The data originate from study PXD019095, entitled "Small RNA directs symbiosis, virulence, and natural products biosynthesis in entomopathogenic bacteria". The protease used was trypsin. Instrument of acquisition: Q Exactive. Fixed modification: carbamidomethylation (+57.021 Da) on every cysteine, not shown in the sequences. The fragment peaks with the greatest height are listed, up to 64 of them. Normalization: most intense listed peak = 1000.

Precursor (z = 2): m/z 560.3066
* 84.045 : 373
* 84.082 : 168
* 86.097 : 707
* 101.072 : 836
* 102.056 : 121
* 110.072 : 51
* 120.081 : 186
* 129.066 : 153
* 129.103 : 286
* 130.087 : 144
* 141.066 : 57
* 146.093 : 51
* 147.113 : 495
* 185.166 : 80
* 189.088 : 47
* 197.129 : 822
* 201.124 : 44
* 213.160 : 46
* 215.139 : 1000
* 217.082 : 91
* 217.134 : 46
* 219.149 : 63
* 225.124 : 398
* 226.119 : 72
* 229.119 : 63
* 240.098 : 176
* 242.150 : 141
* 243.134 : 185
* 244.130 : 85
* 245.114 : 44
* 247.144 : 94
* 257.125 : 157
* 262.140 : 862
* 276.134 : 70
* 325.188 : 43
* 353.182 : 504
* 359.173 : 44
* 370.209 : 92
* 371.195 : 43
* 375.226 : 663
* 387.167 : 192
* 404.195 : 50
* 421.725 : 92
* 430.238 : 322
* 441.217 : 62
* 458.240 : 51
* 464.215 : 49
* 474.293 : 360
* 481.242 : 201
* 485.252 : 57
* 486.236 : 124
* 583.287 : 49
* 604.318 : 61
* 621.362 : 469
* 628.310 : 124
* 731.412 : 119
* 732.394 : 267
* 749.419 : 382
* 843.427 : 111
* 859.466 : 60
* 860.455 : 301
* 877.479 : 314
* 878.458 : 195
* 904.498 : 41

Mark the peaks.
  84.05 imm E-H2O
  84.08 imm K-NH3
  86.10 imm L/I
  101.07 imm Q
  102.06 a1
  120.08 imm F
  129.10 y1-H2O
  130.09 y1-NH3
  147.11 y1
  185.17 int. VI-CO
  201.12 int. ID-CO
  213.16 int. VI
  215.14 a2
  219.15 int. FV-CO
  225.12 b2-H2O
  229.12 int. ID
  242.15 int. LQ
  243.13 b2
  244.13 y2-H2O
  245.11 y2-NH3
  247.14 int. FV
  257.13 int. QQ
  262.14 y2
  276.13 int. QF
  353.18 b3-H2O
  370.21 int. LQQ
  371.20 b3
  375.23 y3
  404.20 int. QQF
  430.24 y7-H2O(2+)
  474.29 y4
  481.24 b4-H2O
  621.36 y5
  628.31 b5-H2O
  731.41 y6-H2O
  732.39 y6-NH3
  749.42 y6
  859.47 y7-H2O
  860.46 y7-NH3
  877.48 y7

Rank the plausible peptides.
ELQQFVIDK
ID confidence: confident, 99%
Also possible: none found

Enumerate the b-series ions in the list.
b2 and b3.

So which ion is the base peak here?
That's a2 at m/z 215.139, in other words the first 2 residues (EL), charge 1+, minus CO.

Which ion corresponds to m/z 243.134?
mz=243.134; ion=b2; description=the first 2 residues (EL), charge 1+